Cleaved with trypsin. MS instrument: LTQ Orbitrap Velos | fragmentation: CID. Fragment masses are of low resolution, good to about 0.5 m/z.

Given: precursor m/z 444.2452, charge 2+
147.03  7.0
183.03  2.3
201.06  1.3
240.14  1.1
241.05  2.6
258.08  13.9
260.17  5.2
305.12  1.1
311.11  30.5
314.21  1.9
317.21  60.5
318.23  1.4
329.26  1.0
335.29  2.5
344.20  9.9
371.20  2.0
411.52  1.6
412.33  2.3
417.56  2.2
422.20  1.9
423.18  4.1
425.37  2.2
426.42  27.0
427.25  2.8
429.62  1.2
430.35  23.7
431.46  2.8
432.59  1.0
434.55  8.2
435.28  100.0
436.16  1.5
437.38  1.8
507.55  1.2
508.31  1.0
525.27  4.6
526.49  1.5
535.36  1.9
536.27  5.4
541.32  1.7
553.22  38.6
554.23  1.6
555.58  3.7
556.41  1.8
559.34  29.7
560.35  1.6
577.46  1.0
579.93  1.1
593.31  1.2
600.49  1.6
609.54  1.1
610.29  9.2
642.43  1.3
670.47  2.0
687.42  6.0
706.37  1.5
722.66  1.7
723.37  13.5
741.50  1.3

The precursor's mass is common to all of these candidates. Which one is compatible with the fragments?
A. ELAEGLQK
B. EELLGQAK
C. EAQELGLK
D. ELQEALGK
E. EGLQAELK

C, which is EAQELGLK.

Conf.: firm, 99%
Fragment annotation: 147.03 y_1, 260.17 y_2, 317.21 y_3, 430.35 y_4, 559.34 y_5, 687.42 y_6, 344.20 y_6^2+, 412.33 y_4-H2O, 335.29 y_6-H2O^2+, 183.03 b_2-H2O, 311.11 b_3-H2O, 553.22 b_5-H2O, 610.29 b_6-H2O, 723.37 b_7-H2O, 435.28 parent-H2O^2+, 431.46 y_4 13C, 560.35 y_5 13C